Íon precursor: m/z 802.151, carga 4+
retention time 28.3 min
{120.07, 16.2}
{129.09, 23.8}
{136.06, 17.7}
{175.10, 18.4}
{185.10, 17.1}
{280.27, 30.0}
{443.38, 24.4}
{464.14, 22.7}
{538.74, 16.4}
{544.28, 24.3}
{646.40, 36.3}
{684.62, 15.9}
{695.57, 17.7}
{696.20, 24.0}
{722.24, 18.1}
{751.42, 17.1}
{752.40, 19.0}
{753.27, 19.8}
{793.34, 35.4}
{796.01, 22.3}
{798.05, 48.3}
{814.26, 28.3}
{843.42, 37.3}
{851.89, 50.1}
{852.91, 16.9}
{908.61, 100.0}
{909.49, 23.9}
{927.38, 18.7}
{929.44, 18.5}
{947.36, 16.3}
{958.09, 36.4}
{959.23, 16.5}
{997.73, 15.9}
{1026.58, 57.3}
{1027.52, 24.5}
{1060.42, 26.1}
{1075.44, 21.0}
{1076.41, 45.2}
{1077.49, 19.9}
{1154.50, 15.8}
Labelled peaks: a1 129.09, y1 175.10, y4++ 280.27, y7++ 443.38, b8++ 464.14, y9++ 544.28, b11++ 646.40, y18+++ 684.62, b12++ 696.20, y6-H2O 753.27, b14++ 796.01, b7 814.26, y15++ 851.89, y16++ 908.61, b8 927.38, b17-H2O++ 929.44, y17++ 958.09, y18++ or b9 1026.58, b19++ 1060.42, b10 1154.50
Candidates:
1. RPSDTQELVQHVLSLATQDSDNPDLRDR, probability 90%
Explained intensity: 57%
Organism: Drosophila melanogaster
Order not fixed by the main ion series: R1-E7, V9-Q10, L15-D19, S20-D21, N22-D24, L25-D27

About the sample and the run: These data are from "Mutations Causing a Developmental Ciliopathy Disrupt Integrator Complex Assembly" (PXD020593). The study's record names Drosophila melanogaster and Homo sapiens. Recorded for this sample: strain: S2. enzyme=trypsin. The spectra were recorded on Orbitrap Fusion. Fragment m/z values are accurate only to about 0.5.